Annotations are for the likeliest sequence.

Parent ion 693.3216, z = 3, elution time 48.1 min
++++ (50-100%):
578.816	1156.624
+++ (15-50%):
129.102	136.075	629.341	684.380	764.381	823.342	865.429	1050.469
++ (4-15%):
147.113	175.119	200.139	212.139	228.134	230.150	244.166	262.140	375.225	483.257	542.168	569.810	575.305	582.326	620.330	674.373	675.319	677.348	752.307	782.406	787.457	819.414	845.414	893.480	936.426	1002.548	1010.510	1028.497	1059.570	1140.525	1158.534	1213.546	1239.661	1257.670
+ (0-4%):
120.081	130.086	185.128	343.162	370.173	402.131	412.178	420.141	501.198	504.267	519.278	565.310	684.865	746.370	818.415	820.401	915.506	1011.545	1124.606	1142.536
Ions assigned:
| m/z | ion |
|---|---|
| 147.113 | y1 |
| 244.166 | y2 |
| 519.278 | y5 |
| 620.330 | y6 |
| 677.348 | y7 |
| 764.381 | y8 |
| 865.429 | y9 |
| 1028.497 | y10 |
| 1142.536 | y11 |
| 542.168 | b4 |
| 752.307 | b6 |
| 823.342 | b7 |
| 412.178 | b7++ |
| 936.426 | b8 |
| 1050.469 | b9 |
| 129.102 | y1-H2O |
| 130.086 | y1-NH3 |
| 746.370 | y8-H2O |
| 136.075 | Y immonium |
Top candidate: DEC[Carbamidomethyl]HPIALNYTSGTTSSPK
Chance of being right: 99%
Modified residues: carbamidomethylation on C3; Calculated monoisotopic mass: 2076.9422 Da; Precursor error: +0.4 ppm; Protein's organism: Pisum sativum; Order taken from the database: D1-H4, P5-I6, T15-S17
Probable co-eluting peptide: KTPGSQIVAELDK (2+), giving b2 230.150, y2 262.140, y3 375.225, y4 504.267, y5 575.305, y6 674.373, y7 787.457, y9 1002.548, b10 1011.545, y10 1059.570, y11 1156.624, b12 1239.661, y12 1257.670

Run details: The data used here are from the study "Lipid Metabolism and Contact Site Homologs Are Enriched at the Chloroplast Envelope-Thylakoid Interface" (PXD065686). The sample comes from Lathyrus oleraceus. Proteins were cut into peptides with trypsin. The measurements were made on Orbitrap Eclipse.